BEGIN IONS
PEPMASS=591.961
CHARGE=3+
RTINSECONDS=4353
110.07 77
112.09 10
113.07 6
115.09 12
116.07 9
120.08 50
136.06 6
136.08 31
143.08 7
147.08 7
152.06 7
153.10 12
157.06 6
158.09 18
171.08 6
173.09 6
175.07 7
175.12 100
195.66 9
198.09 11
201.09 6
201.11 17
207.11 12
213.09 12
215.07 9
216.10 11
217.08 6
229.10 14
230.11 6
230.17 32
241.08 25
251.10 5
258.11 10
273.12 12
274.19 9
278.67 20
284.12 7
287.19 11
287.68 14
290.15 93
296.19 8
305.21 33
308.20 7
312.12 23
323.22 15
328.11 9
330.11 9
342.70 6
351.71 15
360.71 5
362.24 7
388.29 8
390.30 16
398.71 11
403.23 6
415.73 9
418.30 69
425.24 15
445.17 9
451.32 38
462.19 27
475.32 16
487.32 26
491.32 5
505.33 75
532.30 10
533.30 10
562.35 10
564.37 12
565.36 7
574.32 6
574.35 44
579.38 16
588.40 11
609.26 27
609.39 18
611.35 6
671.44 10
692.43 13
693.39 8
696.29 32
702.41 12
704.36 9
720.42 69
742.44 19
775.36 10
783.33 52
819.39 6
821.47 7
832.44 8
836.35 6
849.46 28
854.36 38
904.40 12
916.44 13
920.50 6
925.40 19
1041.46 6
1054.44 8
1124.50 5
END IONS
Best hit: (+304.21)-LSSQEAASSFGDDR
Confidence: fairly confident
Backbone bonds with an ion: 11 of 13
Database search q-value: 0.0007
Organism: Homo sapiens
Measured neutral mass: 1772.861 Da
Peak assignments: 112.09 immonium R-NH3; 115.09 int(AA-CO); 120.08 immonium F; 143.08 int(AA); 147.08 int(SS-CO); 157.06 int(SS-H2O); 158.09 y1-NH3; 173.09 int(EA-CO); 175.07 int(SS); 175.12 y1; 198.09 int(SQ-H2O); 201.09 int(EA); 216.10 int(SQ); 230.11 int(AAS); 258.11 int(QE); 273.12 y2-NH3; 290.15 y2; 305.21 tag ion; 390.30 a1; 418.30 b1; 445.17 y4-NH3; 462.19 y4; 487.32 b2-H2O; 505.33 b2; 564.37 a3; 574.35 b3-H2O; 609.26 y5; 692.43 a4; 696.29 y6; 702.41 b4-H2O; 720.42 b4; 783.33 y7; 821.47 a5; 832.44 b5-NH3; 836.35 y8-H2O; 849.46 b5; 854.36 y8; 920.50 b6; 925.40 y9; 1054.44 y10

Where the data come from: The sample was prepared from Homo sapiens. The protease here was trypsin. MS/MS on Orbitrap Exploris 480, fragmentation by HCD.